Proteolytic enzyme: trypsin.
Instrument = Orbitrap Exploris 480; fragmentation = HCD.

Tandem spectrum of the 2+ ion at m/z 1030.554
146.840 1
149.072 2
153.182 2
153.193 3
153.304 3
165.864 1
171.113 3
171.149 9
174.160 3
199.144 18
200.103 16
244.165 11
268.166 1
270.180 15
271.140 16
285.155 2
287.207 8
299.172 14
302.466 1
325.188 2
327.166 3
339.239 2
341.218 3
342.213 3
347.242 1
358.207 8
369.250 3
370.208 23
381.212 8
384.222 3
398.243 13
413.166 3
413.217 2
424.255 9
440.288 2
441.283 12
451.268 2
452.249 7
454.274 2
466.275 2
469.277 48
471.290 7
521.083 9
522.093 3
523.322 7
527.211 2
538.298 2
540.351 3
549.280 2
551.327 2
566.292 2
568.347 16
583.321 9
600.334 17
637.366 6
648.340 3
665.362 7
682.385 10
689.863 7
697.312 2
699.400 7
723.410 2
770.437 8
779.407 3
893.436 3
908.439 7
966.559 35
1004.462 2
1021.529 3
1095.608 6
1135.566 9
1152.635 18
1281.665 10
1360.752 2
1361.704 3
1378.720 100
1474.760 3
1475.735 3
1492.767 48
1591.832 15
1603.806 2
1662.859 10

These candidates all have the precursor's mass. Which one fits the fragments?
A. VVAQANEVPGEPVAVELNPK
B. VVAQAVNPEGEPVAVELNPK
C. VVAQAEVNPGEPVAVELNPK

The peptide is VVAQAVNPEGEPVAVELNPK (B). Compare the matched b and y ions: 17 for A, 22 for B and 16 for C.

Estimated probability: 99%
Peak annotations: y2 = 244.165 | y3 = 358.207 | y4 = 471.290 | y5 = 600.334 | y6 = 699.400 | y7 = 770.437 | y9 = 966.559 | y10 = 1095.608 | y11 = 1152.635 | y12 = 1281.665 | y13 = 1378.720 | y13++ = 689.863 | y14 = 1492.767 | y15 = 1591.832 | y16 = 1662.859 | b2 = 199.144 | b3 = 270.180 | b4 = 398.243 | b5 = 469.277 | b6 = 568.347 | b7 = 682.385 | b14 = 1361.704 | y14-H2O = 1474.760 | y14-NH3 = 1475.735 | b4-NH3 = 381.212 | b5-H2O = 451.268 | b5-NH3 = 452.249 | b6-NH3 = 551.327 | b7-NH3 = 665.362 | a2 = 171.149 | a5 = 441.283 | a6 = 540.351 | int(VA) = 171.113 | int(AQ) = 200.103 | int(PVA) = 268.166 | int(AQA) = 271.140 | int(AVN) = 285.155 | int(VAQ) = 299.172 | int(LNP) = 325.188 | int(VAQA) = 370.208 | int(PEGE) = 413.166 | int(QAVN) = 413.217